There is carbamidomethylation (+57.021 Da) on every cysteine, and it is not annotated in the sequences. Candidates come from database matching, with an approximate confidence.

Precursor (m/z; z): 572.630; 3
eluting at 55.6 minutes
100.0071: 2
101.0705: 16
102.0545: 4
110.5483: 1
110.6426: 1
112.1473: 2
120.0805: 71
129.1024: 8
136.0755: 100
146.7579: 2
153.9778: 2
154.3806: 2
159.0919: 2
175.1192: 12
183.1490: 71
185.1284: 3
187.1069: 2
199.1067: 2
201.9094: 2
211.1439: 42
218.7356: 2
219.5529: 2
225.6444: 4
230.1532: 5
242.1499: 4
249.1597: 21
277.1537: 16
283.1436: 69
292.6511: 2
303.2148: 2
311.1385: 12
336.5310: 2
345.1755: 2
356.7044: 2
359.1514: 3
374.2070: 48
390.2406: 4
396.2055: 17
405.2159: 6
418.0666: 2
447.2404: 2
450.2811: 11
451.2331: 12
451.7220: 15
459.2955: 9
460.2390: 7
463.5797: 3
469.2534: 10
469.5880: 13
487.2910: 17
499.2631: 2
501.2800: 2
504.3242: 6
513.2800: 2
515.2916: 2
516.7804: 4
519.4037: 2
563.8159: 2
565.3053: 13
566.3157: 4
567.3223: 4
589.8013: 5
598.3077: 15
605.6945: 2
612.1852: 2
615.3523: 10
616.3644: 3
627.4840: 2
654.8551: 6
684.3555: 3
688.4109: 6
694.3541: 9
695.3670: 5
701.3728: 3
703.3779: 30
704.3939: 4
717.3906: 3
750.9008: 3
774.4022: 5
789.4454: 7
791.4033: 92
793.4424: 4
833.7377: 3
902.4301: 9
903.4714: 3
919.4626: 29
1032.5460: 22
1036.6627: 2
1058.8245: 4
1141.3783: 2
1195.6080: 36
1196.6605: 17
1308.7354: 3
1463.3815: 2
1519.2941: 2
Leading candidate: FYPIYIQPEDFKR (0.99)
Mods: none
Formula: C84H118N18O21
Theoretical neutral mass: 1714.8719 Da
Organism: Homo sapiens
Observed mass: 1714.868 Da
What each peak is: 136.0755 is imm. Y; 791.4033 is y6; 183.1490 is internal PI-28; 120.0805 is imm. F; 283.1436 is a2; 374.2070 is internal YPI; 211.1439 is internal PI; 1195.6080 is y9; 703.3779 is y11^2+; 919.4626 is y7; 1032.5460 is y8; 249.1597 is internal IY-28; 396.2055 is y6^2+; 487.2910 is internal PIYI; 101.0705 is imm. Q; 277.1537 is internal IY; 598.3077 is y9^2+; 451.7220 is y7-17^2+; 565.3053 is y4; 469.5880 is y11^3+ 13C; 451.2331 is y7-18^2+; 175.1192 is y1; 311.1385 is b2; 450.2811 is y3; 615.3523 is internal PIYIQ; 469.2534 is y11^3+; 902.4301 is y7-17; 694.3541 is y5; 460.2390 is y7^2+; 405.2159 is internal YIQ; 654.8551 is y10^2+; 589.8013 is y9-17^2+; 242.1499 is internal IQ; 516.7804 is y8^2+; 102.0545 is imm. E; 390.2406 is internal IYI; 225.6444 is y3^2+; 303.2148 is y2

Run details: Material from Homo sapiens was analysed. Enzymatic digestion was performed using trypsin. Frag. method: HCD.